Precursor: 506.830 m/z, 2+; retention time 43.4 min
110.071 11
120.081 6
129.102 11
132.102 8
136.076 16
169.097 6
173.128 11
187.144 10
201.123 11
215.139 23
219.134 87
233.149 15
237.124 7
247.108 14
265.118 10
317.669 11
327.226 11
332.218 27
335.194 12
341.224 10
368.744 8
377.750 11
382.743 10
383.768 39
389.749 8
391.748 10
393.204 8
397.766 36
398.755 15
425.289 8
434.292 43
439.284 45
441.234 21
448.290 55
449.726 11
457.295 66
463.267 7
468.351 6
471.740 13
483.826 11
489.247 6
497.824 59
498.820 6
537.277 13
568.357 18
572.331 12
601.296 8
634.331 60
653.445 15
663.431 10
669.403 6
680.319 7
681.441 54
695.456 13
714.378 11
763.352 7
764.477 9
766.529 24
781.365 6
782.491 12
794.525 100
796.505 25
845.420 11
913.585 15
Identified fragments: 219.13 -> y2+, 332.22 -> y3+, 913.59 -> y8+, 457.30 -> y8++, 568.36 -> b5+, 681.44 -> b6+, 341.22 -> b6++, 794.53 -> b7+, 397.77 -> b7++, 448.29 -> b8++, 201.12 -> y2-H2O+, 663.43 -> b6-H2O+, 439.28 -> b8-H2O++, 653.45 -> a6+, 766.53 -> a7+, 497.82 -> p-H2O++, 187.14 -> internal-LT-CO, 215.14 -> internal-LT, 695.46 -> internal-PRSKIL
Candidate peptides:
#1 VPRSKILTV 99%
Modifications: none | Molecular formula: C46H85N13O12 | Monoisotopic mass: 1011.6441 Da | Matched intensity: 54% | Bond coverage: 5 of 8 | From protein: Platelet endothelial cell adhesion molecule (PECAM1, P16284) | Position in protein: 584-592 | Observed mass: 1011.645 Da

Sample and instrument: Species sampled: Homo sapiens. Recorded for this sample: extract: HLA-I bound peptides (immunoprecipitation). The workflow contained no protease digestion step. Measured on Orbitrap Fusion Lumos (HCD).